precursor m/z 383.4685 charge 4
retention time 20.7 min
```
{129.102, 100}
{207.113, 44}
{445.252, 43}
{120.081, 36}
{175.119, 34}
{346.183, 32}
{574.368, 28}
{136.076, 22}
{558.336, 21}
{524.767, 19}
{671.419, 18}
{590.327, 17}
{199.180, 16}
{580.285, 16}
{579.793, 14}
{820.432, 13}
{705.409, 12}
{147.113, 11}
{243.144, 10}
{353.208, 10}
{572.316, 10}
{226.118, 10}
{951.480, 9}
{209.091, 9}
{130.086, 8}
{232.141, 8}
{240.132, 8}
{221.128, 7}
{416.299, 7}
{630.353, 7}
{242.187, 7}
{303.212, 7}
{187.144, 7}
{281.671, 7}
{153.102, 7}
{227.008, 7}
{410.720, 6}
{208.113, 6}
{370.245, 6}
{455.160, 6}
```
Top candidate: IIKQPMDMGTIKR, 99%
Formula: C66H119N19O18S2
Matched intensity: 30%
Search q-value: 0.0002
Taxon: Homo sapiens
Peak annotations:
```
{129.102, 100} = ?
{207.113, 44} = ?
{445.252, 43} = ?
{120.081, 36} = ?
{175.119, 34} = y1
{346.183, 32} = ?
{574.368, 28} = y5
{136.076, 22} = ?
{558.336, 21} = ?
{524.767, 19} = y9 2+
{671.419, 18} = ?
{590.327, 17} = ?
{199.180, 16} = a2
{580.285, 16} = y10-NH3 2+
{579.793, 14} = y10-H2O 2+
{820.432, 13} = y7
{705.409, 12} = y6
{147.113, 11} = ?
{243.144, 10} = ?
{353.208, 10} = y6 2+
{572.316, 10} = ?
{226.118, 10} = ?
{951.480, 9} = y8
{209.091, 9} = ?
{130.086, 8} = ?
{232.141, 8} = ?
{240.132, 8} = ?
{221.128, 7} = ?
{416.299, 7} = y3
{630.353, 7} = ?
{242.187, 7} = ?
{303.212, 7} = y2
{187.144, 7} = ?
{281.671, 7} = ?
{153.102, 7} = ?
{227.008, 7} = ?
{410.720, 6} = y7 2+
{208.113, 6} = ?
{370.245, 6} = int. IKQ
{455.160, 6} = ?
```

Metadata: The origin of the sample is Homo sapiens. Proteins were proteolysed with trypsin. Fragmentation: HCD; instrument: Orbitrap Exploris 480.